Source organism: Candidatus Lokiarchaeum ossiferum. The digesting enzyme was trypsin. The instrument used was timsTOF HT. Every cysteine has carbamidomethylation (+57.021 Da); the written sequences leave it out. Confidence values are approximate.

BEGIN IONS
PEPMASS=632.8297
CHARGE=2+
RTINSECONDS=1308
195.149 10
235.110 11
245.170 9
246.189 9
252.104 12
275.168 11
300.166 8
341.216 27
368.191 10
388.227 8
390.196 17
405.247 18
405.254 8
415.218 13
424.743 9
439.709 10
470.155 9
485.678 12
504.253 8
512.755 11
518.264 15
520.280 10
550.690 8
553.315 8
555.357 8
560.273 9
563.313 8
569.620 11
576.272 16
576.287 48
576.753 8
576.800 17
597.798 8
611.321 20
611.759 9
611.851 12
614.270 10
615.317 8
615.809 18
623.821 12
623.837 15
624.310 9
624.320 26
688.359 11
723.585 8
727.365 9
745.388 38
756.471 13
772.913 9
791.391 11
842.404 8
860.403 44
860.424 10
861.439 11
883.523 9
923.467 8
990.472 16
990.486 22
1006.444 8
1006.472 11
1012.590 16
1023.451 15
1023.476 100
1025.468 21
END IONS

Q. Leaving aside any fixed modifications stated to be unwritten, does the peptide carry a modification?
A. No, none to report.

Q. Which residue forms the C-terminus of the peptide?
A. K = lysine.

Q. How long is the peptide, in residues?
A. Number of residues: 11.

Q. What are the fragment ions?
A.
275.17 y2
390.20 y3
518.26 y4
688.36 y6
745.39 y7
860.40 y8
1023.48 y9
576.29 y10(2+)
405.25 b3
520.28 b4
990.49 b9
727.37 y7-18
842.40 y8-18
1006.44 y9-17
388.23 b3-17
560.27 b5-17
623.82 prec-18(2+)
624.32 prec-17(2+)

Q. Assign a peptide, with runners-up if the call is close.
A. LKYDGGIQDQK, 99%

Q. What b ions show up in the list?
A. b3, b4 and b9.

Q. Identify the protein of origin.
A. Transcription regulator TrmB N-terminal domain-containing protein (NEF87_001274, A0ABY6HQY6), residues 337 to 347.